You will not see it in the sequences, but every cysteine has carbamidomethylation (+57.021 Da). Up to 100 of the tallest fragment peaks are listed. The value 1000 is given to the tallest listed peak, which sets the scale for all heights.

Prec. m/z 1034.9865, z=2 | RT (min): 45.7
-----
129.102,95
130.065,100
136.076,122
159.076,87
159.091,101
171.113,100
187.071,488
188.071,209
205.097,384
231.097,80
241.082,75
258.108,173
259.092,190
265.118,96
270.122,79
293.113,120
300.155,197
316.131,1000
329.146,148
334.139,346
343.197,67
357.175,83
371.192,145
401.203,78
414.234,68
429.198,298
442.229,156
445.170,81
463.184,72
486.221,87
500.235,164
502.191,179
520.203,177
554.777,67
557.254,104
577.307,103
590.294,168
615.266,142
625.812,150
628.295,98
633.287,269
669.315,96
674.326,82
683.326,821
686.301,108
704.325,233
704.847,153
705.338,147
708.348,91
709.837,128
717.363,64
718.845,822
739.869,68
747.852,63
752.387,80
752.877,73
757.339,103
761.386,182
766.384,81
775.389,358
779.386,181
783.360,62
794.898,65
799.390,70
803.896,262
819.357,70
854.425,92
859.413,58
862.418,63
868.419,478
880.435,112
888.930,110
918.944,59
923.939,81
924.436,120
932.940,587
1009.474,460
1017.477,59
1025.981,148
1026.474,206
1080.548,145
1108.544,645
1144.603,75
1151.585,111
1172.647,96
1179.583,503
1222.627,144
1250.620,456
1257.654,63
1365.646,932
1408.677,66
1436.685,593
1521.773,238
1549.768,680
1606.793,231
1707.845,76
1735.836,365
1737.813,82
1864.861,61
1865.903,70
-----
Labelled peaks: 205.097: y1 +W, 334.139: y2 +E, 463.184: y3 +E, 520.203: y4 +G, 633.287: y5 +L, 704.325: y6 +A, 819.357: y7 +D, 888.930: y16++, 293.113: b2 +YE, 577.307: b4 +KR, 708.348: b5 +M, 779.386: b6 +A, 880.435: b7 +T, 1009.474: b8 +E, 1108.544: b9 +V, 554.777: b9++, 1179.583: b10 +A, 590.294: b10++, 1250.620: b11 +A, 625.812: b11++, 1365.646: b12 +D, 683.326: b12++, 1436.685: b13 +A, 718.845: b13++, 1549.768: b14 +L, 775.389: b14++, 1606.793: b15 +G, 803.896: b15++, 1735.836: b16 +E, 868.419: b16++, 1864.861: b17 +E, 932.940: b17++, 316.131: y2-H2O, 445.170: y3-H2O, 502.191: y4-H2O, 862.418: b7-H2O, 674.326: b12-H2O++, 709.837: b13-H2O++, 766.384: b14-H2O++, 794.898: b15-H2O++, 859.413: b16-H2O++, 923.939: b17-H2O++, 265.118: a2, 1080.548: a9, 1151.585: a10, 1222.627: a11, 1521.773: a14, 1707.845: a16, 1025.981: p-H2O++, 1026.474: p-NH3++, 159.076: int. AD-CO, 171.113: int. VA, 187.071: int. AD, 231.097: int. TE, 241.082: int. EE-H2O, 258.108: int. AAD, 259.092: int. EE, 300.155: int. EVA, 329.146: int. AADA, 357.175: int. VAAD, 371.192: int. EVAA, 401.203: int. ATEV, 429.198: int. LGEE, 136.076: immonium Y, 159.091: immonium W, 924.436: b17-H2O++ iso1
Best hit: YEKRMATEVAADALGEEW
ID confidence: confident, 99%
Calculated mass: 2067.9572 Da | Precursor mass error: +0.6 ppm | Matched intensity: 83% | Bonds covered: 15 of 17 | Order not shown by the fragments: Y1-E2, K3-R4

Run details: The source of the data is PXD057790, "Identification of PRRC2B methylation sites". The sample under study is from Homo sapiens. Sample details: strain: HEK 293T; extract: chymotrypsin digest. Digestion was done with chymotrypsin. Run on Q Exactive, fragmented with HCD.